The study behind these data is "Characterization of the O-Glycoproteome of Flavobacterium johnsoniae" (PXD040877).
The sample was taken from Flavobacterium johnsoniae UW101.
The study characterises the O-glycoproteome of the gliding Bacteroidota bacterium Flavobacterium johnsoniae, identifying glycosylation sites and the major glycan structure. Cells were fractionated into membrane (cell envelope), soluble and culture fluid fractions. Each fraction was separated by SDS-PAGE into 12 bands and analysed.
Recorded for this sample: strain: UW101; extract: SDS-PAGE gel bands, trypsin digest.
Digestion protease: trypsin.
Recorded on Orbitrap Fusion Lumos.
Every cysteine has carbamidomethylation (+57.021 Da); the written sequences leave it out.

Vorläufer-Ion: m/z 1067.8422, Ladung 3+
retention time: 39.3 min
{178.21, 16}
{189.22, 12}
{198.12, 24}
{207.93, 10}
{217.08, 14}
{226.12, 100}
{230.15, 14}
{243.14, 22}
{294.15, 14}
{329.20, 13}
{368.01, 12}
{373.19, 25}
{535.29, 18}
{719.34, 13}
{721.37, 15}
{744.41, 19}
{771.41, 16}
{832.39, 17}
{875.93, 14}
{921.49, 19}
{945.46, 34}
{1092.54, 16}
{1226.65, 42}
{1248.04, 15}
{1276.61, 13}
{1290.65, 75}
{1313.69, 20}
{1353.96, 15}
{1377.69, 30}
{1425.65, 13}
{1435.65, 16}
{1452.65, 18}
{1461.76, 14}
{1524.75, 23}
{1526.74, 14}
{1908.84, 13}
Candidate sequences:
* TTNKTDGNLGYDTAPQFSPTGNLSWLQM(+15.99)K 90%
Elemental formula: C139H213N37O48S
Mass error: -1.1 ppm
Bonds covered: 11 of 28
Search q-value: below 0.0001
Source protein: Peptidase S9, prolyl oligopeptidase active site domain protein (Fjoh_0636, A5FM97)
Neutral mass: 3200.505 Da
Fragment matches: 230.15 [y2-CH4SO]; 294.15 [y2]; 373.19 [int. PQF]; 535.29 [y4]; 721.37 [y5]; 744.41 [y6-CH4SO]; 832.39 [b8]; 921.49 [y7]; 945.46 [b9]; 1092.54 [y9]; 1226.65 [y11-CH4SO]; 1290.65 [y11]; 1313.69 [y12-CH4SO]; 1377.69 [y12]; 1435.65 [b14-NH3]; 1452.65 [b14]; 1524.75 [y13]